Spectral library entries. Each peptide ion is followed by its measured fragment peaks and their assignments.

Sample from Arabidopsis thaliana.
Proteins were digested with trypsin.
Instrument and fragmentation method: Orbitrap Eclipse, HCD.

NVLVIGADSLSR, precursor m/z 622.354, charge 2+
86.096 28 immonium L/I
97.028 4
120.080 24
127.039 6
127.086 5
141.102 4
143.117 5
169.097 5
173.127 8 int SL-CO
175.118 19 y1
185.164 11 int VL-CO
186.123 63 a2
201.123 6 int SL
213.159 12 int VL
214.118 69 b2
243.143 12
272.135 9
289.159 8
294.085 5
299.207 8 a3
309.191 5 b3-H2O
327.202 67 b3
388.231 7
409.724 5 y8^2+
426.270 18 b4
462.266 24 y4
485.282 37
519.858 34
520.193 25
520.527 9
542.204 6
575.766 5
577.291 6 y5
582.752 5
605.252 4
613.277 6
614.272 4
629.270 7
648.334 8 y6
679.223 12
689.372 10
705.351 77 y7
708.242 5
713.738 6
714.234 10
722.743 30
723.737 5
734.269 5
740.266 5
749.269 17
755.274 7
755.773 8
761.268 5
764.279 20
765.271 4
770.280 34
776.402 12
779.284 100
818.435 89 y8
818.605 5
847.445 7
852.309 9
917.504 54 y9
1030.589 55 y10
Confidence: 99%

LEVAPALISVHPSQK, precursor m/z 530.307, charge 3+
120.080 20
141.102 11
143.118 4
147.112 3 y1
169.097 26
171.113 4
175.118 5
181.651 3
197.129 2
199.180 56
201.123 5
215.139 51 a2
219.149 8
227.175 30
229.118 3
233.165 5
240.134 7 int APA
243.134 60 b2
247.143 4
261.160 3
263.102 6
282.181 27 int PAL
325.224 3
339.203 2 int VAPA
342.202 15 b3
353.217 5 int APAL
362.166 3
367.270 5
376.187 6
388.230 5
392.896 9
395.266 7 int PALI
414.271 3
441.246 3 y4-H2O
447.259 3
448.250 4 y8^2+
452.286 2
456.220 4
459.256 32 y4
466.306 2
473.246 47
485.283 17
489.269 5
504.794 4 y9^2+
540.312 5 y10^2+
572.315 51
578.301 5 y5-H2O
588.839 40 y11^2+
596.314 9 y5
613.372 3
621.367 3
624.358 8 y12^2+
687.340 36
695.382 7 y6
700.397 7
718.422 7
782.413 40 y7
813.480 9
834.407 100
895.495 30 y8
947.492 14
1008.581 14 y9
1079.619 8 y10
1176.670 7 y11
Confidence: 99%

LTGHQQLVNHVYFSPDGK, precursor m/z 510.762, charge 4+
110.071 68 immonium H
120.080 30 immonium F
129.102 16 y1-H2O
136.076 9 immonium Y
142.122 23
147.113 9 y1
169.133 11
186.124 10 y2-H2O
187.143 22 a2
195.087 19 int GH
204.134 86 y2
213.087 14 int PD
215.139 11 b2
224.114 9
243.144 19
296.135 17 int TGH
351.177 10 int VNH
353.184 10
388.231 13
416.213 56 y4
417.224 9
429.220 18
443.736 9
457.733 11
485.282 53
494.261 22
499.745 10
502.209 10
503.244 33 y5
507.269 11 int HQQL
508.257 45
557.793 9
558.293 12
564.800 9 b10^2+
582.277 10 y10^2+
584.620 9
590.631 18
609.304 12 y16^3+
609.641 15 y16^3+ isotope
614.340 10 b11^2+
637.318 15
637.639 11
637.982 12
642.984 20 y17^3+
643.318 33 y17^3+ isotope
646.313 9
650.314 31 y6
665.338 13 b6
688.352 16 y12^2+
689.371 11
706.287 14
743.872 10 y13-NH3^2+
764.408 12
776.398 10
777.400 11
805.352 10
807.412 14 y14-H2O^2+
807.896 19 y14-NH3^2+
813.376 100 y7
861.421 10
878.446 24
906.452 11
912.446 22 y8
991.540 9 b9
Confidence: 99%